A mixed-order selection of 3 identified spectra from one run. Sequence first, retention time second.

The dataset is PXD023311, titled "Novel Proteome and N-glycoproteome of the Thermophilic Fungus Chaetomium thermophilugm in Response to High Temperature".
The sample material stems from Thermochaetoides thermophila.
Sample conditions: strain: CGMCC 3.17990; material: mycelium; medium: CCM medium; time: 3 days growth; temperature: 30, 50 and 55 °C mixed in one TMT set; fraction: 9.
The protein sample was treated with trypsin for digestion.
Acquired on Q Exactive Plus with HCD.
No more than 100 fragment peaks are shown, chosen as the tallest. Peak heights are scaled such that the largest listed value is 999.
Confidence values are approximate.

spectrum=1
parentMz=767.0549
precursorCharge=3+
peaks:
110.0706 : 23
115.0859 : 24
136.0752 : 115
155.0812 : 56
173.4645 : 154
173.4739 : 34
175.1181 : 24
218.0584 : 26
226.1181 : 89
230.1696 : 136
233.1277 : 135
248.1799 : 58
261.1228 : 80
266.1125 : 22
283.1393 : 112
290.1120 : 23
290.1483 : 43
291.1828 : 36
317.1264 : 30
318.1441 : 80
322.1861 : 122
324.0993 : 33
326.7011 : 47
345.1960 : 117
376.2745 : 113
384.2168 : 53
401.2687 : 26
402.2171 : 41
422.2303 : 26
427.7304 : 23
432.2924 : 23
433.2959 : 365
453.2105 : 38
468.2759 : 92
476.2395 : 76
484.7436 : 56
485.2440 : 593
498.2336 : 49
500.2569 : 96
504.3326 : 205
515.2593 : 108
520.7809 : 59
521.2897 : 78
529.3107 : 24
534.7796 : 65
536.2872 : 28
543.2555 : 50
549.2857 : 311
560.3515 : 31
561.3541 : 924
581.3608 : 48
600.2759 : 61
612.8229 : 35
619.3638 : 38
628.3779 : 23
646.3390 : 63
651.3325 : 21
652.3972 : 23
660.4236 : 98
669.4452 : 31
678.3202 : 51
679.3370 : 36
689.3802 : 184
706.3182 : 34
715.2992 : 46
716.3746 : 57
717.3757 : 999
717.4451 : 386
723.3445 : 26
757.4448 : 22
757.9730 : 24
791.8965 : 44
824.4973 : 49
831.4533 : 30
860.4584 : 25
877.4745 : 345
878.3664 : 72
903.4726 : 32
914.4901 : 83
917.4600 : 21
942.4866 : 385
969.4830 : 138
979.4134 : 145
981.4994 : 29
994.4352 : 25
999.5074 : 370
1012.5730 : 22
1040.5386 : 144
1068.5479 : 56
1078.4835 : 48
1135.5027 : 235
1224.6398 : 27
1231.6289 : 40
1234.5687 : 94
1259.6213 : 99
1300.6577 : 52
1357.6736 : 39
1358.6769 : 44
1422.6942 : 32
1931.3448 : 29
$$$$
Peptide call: [TMT6plex]-N[Deamidated]GFPAPQGPYYC[Carbamidomethyl]GVGAGK[TMT6plex]
Probability: 0.99
Peak identities:
| m/z | ion |
|---|---|
| 136.0752 | immonium Y |
| 155.0812 | GP internal |
| 218.0584 | C[Carbamidomethyl]G internal |
| 226.1181 | PQ internal |
| 230.1696 | whole tag |
| 233.1277 | PY-CO internal |
| 261.1228 | PY internal |
| 283.1393 | PQG internal |
| 317.1264 | C[Carbamidomethyl]GV internal |
| 318.1441 | GPY internal |
| 324.0993 | YC[Carbamidomethyl] internal |
| 345.1960 | b1 |
| 376.2745 | y1 |
| 402.2171 | b2 |
| 433.2959 | y2 |
| 504.3326 | y3 |
| 521.2897 | a3 |
| 543.2555 | PQGPY internal |
| 549.2857 | b3 |
| 561.3541 | y4 |
| 646.3390 | b4 |
| 660.4236 | y5 |
| 679.3370 | y11++ |
| 689.3802 | a5 |
| 706.3182 | PQGPYY internal |
| 717.3757 | b5 |
| 717.4451 | y6 |
| 791.8965 | y13++ |
| 877.4745 | y7 |
| 914.4901 | a7 |
| 942.4866 | b7 |
| 981.4994 | b8-H2O |
| 999.5074 | b8 |
| 1040.5386 | y8 |
| 1231.6289 | a10 |
| 1259.6213 | b10 |
| 1300.6577 | y10 |
| 1357.6736 | y11 |
| 1358.6769 | y11 isotope |
| 1422.6942 | b11 |
RT (min): 23.7

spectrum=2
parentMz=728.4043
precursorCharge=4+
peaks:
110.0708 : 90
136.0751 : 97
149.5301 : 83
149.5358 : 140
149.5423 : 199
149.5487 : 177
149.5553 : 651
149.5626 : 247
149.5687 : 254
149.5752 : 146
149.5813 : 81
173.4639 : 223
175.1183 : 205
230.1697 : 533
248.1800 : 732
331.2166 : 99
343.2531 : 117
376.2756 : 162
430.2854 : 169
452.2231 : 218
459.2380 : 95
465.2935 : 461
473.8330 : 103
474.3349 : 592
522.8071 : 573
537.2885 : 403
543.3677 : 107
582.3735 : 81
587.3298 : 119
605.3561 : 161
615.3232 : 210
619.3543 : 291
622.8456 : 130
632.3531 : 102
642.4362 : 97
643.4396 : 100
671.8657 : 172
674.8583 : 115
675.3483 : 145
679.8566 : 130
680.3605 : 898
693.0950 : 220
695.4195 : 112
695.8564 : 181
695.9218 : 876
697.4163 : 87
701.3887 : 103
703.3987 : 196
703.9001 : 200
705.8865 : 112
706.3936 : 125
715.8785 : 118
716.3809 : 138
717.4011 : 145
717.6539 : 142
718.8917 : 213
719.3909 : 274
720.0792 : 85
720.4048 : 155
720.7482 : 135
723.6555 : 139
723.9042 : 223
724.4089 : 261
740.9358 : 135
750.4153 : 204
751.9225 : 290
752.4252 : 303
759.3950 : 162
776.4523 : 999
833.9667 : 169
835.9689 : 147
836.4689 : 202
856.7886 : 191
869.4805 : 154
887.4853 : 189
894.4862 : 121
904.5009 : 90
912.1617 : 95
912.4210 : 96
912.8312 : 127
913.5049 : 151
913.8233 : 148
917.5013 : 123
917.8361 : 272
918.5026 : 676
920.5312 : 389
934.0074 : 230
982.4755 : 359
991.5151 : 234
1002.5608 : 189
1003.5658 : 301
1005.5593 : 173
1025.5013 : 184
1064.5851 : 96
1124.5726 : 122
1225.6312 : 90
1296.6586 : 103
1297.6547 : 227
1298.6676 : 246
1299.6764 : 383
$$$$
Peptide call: [TMT6plex]-IGK[TMT6plex]GDDEAN[Deamidated]ASTETDLTK[TMT6plex]K[TMT6plex]
Probability: 0.99
Peak identities:
| m/z | ion |
|---|---|
| 230.1697 | whole tag |
| 343.2531 | b1 |
| 376.2756 | y1 |
| 465.2935 | b5++ |
| 474.3349 | y4++ |
| 522.8071 | b6++ |
| 582.3735 | y6++ |
| 587.3298 | b7++ |
| 622.8456 | b8++ |
| 680.3605 | b9++ |
| 697.4163 | y8++ |
| 715.8785 | b10++ |
| 716.3809 | b10++ isotope |
| 723.9042 | prec-H2O++++ |
| 740.9358 | y9++ |
| 759.3950 | b11++ |
| 776.4523 | y10++ |
| 833.9667 | y11++ |
| 856.7886 | y18+++ |
| 869.4805 | y12++ |
| 934.0074 | y13++ |
| 982.4755 | b15++ |
| 991.5151 | y14++ |
RT (min): 16.3

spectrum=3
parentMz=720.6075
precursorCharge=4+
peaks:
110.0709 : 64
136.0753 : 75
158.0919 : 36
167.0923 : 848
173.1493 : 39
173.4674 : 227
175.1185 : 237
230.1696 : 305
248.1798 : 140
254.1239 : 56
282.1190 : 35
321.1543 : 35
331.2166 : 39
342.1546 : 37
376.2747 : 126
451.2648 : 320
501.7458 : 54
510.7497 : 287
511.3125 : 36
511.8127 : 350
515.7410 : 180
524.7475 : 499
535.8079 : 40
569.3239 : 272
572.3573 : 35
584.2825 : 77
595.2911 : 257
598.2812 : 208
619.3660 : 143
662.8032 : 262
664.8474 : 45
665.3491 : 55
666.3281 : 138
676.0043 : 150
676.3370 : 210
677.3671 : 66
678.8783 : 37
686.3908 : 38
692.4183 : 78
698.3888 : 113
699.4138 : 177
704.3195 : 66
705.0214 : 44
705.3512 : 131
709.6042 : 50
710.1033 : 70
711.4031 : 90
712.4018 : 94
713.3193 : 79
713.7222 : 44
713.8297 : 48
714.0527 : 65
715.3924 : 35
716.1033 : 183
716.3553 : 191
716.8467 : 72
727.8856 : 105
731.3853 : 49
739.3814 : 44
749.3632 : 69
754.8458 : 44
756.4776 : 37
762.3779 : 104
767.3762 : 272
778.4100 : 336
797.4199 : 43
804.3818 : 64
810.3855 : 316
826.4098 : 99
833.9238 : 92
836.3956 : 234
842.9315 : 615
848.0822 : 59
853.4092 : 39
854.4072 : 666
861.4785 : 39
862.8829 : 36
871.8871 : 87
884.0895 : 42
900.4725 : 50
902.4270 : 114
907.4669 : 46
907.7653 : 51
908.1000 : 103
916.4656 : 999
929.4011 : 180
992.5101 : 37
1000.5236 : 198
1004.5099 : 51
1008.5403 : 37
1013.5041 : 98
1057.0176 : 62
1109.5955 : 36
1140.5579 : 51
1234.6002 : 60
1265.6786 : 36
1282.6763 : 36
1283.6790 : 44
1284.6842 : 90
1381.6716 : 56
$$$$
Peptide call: [TMT6plex]-SYDATSH[Carbamidomethyl]FETTTDDVK[TMT6plex]DIYR
Probability: 0.90
Peak identities:
| m/z | ion |
|---|---|
| 110.0709 | immonium H |
| 136.0753 | immonium Y |
| 158.0919 | y1-NH3 |
| 175.1185 | y1 |
| 230.1696 | whole tag |
| 254.1239 | SH[Carbamidomethyl]-CO internal |
| 282.1190 | SH[Carbamidomethyl] internal |
| 321.1543 | y2-NH3 |
| 342.1546 | H[Carbamidomethyl]F internal |
| 451.2648 | y3 |
| 511.8127 | y6++ |
| 515.7410 | b7-H2O++ |
| 524.7475 | b7++ |
| 569.3239 | y7++ |
| 572.3573 | DVK[TMT6plex] internal |
| 595.2911 | b3 |
| 598.2812 | b8++ |
| 662.8032 | b9++ |
| 666.3281 | b4 |
| 676.0043 | y14+++ |
| 676.3370 | y14+++ isotope |
| 677.3671 | y9++ |
| 704.3195 | b10-H2O++ |
| 705.0214 | y15+++ |
| 713.3193 | b10++ |
| 716.1033 | prec-H2O++++ |
| 716.3553 | prec-NH3++++ |
| 727.8856 | y10++ |
| 739.3814 | a5 |
| 749.3632 | b5-H2O |
| 754.8458 | b11-H2O++ |
| 762.3779 | y17+++ |
| 767.3762 | b5 |
| 778.4100 | y11++ |
| 810.3855 | b17+++ |
| 826.4098 | a6 |
| 833.9238 | y12-H2O++ |
| 836.3956 | b6-H2O |
| 842.9315 | y12++ |
| 848.0822 | b18+++ |
| 854.4072 | b6 |
| 862.8829 | b13-H2O++ |
| 871.8871 | b13++ |
| 902.4270 | b19+++ |
| 907.4669 | y13-H2O++ |
| 916.4656 | y13++ |
| 929.4011 | b14++ |
| 1013.5041 | y14++ |
| 1057.0176 | y15++ |
RT (min): 20.2